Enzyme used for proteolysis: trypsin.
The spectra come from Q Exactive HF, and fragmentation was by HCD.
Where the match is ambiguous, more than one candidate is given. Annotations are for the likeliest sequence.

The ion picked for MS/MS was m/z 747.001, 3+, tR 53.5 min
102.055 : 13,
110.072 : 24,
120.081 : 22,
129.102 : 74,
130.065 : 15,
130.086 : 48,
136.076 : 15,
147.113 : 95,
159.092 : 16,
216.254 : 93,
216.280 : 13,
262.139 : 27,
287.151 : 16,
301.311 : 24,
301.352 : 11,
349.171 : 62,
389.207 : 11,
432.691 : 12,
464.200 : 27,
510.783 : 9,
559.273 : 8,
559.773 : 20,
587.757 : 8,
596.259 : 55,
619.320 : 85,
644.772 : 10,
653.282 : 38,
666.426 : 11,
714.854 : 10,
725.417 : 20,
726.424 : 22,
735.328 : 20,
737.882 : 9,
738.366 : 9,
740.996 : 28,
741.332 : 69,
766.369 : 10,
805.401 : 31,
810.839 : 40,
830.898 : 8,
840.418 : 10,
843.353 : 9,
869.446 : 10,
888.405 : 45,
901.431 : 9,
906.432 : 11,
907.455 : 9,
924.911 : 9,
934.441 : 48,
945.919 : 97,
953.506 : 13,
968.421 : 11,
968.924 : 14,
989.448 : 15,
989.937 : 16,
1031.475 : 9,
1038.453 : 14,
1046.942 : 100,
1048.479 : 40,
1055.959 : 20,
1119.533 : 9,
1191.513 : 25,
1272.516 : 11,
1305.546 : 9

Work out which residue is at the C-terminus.
The residue is lysine (K).

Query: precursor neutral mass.
From (m/z − 1.00728) × 3 we get 2237.981 Da.

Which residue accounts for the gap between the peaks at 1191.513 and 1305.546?
It works out to 114.033, which fits asparagine (N) (residue mass 114.043).

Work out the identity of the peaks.
m/z 147.113: y1
m/z 262.139: y2
m/z 349.171: y3
m/z 464.200: y4
m/z 432.691: y7++
m/z 1191.513: y10
m/z 596.259: y10++
m/z 1305.546: y11
m/z 653.282: y11++
m/z 810.839: y13++
m/z 924.911: y15++
m/z 968.421: y16++
m/z 619.320: b5
m/z 805.401: b6
m/z 934.441: b7
m/z 1048.479: b8
m/z 766.369: b12++
m/z 830.898: b13++
m/z 888.405: b14++
m/z 945.919: b15++
m/z 989.448: b16++
m/z 1046.942: b17++
m/z 129.102: y1-H2O
m/z 130.086: y1-NH3
m/z 587.757: y10-NH3++
m/z 644.772: y11-NH3++
m/z 287.151: b2-NH3
m/z 1031.475: b8-NH3
m/z 740.996: p-H2O+++
m/z 741.332: p-NH3+++
m/z 102.055: E immonium
m/z 120.081: F immonium
m/z 159.092: W immonium
m/z 968.924: y16++ isotope

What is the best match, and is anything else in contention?
FRSLDWENPTEREDDSDK
ID confidence: 0.99
Also possible: n/a

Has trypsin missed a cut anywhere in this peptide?
The count is 2, after R2 and R12.